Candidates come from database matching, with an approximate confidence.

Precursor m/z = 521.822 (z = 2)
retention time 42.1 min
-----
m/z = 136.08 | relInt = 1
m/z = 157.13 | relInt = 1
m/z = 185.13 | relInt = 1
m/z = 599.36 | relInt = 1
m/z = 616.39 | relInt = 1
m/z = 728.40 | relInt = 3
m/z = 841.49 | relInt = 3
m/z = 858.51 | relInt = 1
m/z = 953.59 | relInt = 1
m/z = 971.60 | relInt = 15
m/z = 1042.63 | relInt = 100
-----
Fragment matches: 616.39 = y5 | 858.51 = y7 +LE | 971.60 = y8 +L | 185.13 = b2 +AL | 953.59 = b8 | 599.36 = y5-NH3 | 728.40 = y6-NH3 | 841.49 = y7-NH3 | 157.13 = a2 | 1042.63 = parent
Putative peptide: ALLETIRRA
Est. probability: 90%
Not ruled out: ALELNKRKA (10%)
PTMs: none
Formula: C45H83N15O13
Calculated monoisotopic mass: 1041.6295 Da
Share of listed intensity explained: 99%
Bonds covered: 4 of 8
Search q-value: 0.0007

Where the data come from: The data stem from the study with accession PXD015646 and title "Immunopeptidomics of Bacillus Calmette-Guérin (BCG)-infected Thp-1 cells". PMA-differentiated THP-1 cells infected with BCG-GFP; lysis, immunoprecipitation with W6/32 (HLA class I), acid elution, RP-HPLC cleanup into two pooled fractions (odd/even); nanoLC-MS/MS on Orbitrap Fusion Lumos, HCD, searched with no enzyme specificity. Which protease was used? None; the peptides were measured undigested. Measurements were performed with Orbitrap Fusion Lumos as the instrument.